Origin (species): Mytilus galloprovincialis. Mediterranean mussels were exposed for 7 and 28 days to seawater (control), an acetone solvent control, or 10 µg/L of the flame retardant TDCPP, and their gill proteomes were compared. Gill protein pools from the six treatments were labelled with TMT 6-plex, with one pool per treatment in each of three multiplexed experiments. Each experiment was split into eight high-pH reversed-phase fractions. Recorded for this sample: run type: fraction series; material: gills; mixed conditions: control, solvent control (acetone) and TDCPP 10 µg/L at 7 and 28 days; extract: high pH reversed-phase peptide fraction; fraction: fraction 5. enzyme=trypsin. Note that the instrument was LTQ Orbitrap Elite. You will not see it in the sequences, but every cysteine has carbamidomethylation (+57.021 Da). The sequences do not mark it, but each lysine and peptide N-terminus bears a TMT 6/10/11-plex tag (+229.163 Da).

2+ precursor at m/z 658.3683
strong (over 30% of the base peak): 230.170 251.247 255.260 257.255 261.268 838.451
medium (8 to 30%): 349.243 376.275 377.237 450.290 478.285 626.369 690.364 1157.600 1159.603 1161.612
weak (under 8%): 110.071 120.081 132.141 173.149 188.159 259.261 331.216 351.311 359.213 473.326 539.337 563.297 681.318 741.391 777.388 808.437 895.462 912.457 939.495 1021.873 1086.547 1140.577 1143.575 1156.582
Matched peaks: 120.081 immonium F | 230.170 intact tag | 349.243 a1 | 376.275 y1 | 377.237 b1 | 450.290 a2 | 478.285 b2 | 539.337 y2 | 626.369 y3 | 690.364 b4 | 741.391 y4 | 777.388 b5 | 838.451 y5 | 939.495 y6
Assignment: FTPDSYK, high
Chemical formula: C56[13C]8H96N10[15N]2O17; Monoisotopic mass: 1314.7225 Da; Precursor mass error: -0.4 ppm; Backbone bonds with an ion: 6 of 6; Species: Mytilus galloprovincialis; Precursor neutral mass: 1314.722 Da